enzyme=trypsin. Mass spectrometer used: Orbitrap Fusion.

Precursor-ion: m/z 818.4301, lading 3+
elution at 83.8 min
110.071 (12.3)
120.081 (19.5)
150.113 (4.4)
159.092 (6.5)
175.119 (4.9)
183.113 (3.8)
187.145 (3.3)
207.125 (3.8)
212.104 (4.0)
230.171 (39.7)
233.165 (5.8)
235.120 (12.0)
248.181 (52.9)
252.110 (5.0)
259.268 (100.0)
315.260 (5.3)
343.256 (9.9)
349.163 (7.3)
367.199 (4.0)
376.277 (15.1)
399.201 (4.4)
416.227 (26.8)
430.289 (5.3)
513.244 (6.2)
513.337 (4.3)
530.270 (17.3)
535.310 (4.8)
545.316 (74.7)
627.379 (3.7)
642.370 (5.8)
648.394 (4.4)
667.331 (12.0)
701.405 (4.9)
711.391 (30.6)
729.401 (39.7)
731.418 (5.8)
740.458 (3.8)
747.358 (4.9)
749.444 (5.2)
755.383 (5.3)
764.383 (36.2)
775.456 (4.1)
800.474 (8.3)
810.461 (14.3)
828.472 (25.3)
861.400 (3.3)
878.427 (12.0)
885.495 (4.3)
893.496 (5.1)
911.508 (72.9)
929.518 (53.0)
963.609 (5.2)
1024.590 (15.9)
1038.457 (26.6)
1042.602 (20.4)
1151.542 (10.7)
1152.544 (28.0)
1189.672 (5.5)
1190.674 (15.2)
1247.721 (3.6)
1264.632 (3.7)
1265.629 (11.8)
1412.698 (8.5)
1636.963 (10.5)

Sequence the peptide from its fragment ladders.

The precursor at m/z 818.4301 with charge 3+ has a neutral mass of 2452.268 Da.

y ions, from the C-terminus, starting at water plus a proton (19.018):
y1 175.119: +156.101 = R
y? 416.227: +241.108 = a stretch that the mass alone does not identify
y? 530.270: +114.043 = N
y? 667.331: +137.061 = H
y? 764.383: +97.052 = P
y? 878.427: +114.044 = N
y? 1038.457: +160.030 = C(+57.02)
y? 1151.542: +113.085 = L/I
y? 1264.632: +113.090 = L/I
From the last y ion up to MH+: 1188.64 = a stretch that the mass alone does not identify

b series, N-terminal end first, starting from the mass of a proton (1.007):
b1 343.256: +342.249 = L/I with the terminal +229.16
b2 430.289: +87.033 = S
b3 545.316: +115.027 = D
b4 642.370: +97.054 = P
b5 729.401: +87.031 = S
b6 828.472: +99.071 = V
b7 929.518: +101.046 = T
b8 1042.602: +113.084 = L/I
b9 1189.672: +147.070 = F

These steps get as far as [TMT6plex]-LSDPSVTLFLLC[Carbamidomethyl]NPHN[gap 241.108]R, leaving the gaps open. L stands for leucine or isoleucine, which have the same mass.

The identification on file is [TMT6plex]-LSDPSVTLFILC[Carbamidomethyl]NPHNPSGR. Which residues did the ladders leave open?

PSG weighs 241.106, for the gap of 241.108.
Whole peptide: calculated 2452.274 Da, measured 2452.268.

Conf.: 0.99
Peak annotations: 110.071 (immonium H), 120.081 (immonium F), 175.119 (y1), 207.125 (int PH-CO), 212.104 (int NP), 230.171 (cleaved tag), 235.120 (int PH), 252.110 (int HN), 315.260 (a1), 343.256 (b1), 349.163 (int NPH), 399.201 (y4-NH3), 416.227 (y4), 430.289 (b2), 513.244 (y5-NH3), 530.270 (y5), 545.316 (b3), 642.370 (b4), 667.331 (y6), 701.405 (a5), 711.391 (b5-H2O), 729.401 (b5), 747.358 (y7-NH3), 764.383 (y7), 800.474 (a6), 810.461 (b6-H2O), 828.472 (b6), 861.400 (y8-NH3), 878.427 (y8), 911.508 (b7-H2O), 929.518 (b7), 1024.590 (b8-H2O), 1038.457 (y9), 1042.602 (b8), 1151.542 (y10), 1189.672 (b9), 1264.632 (y11)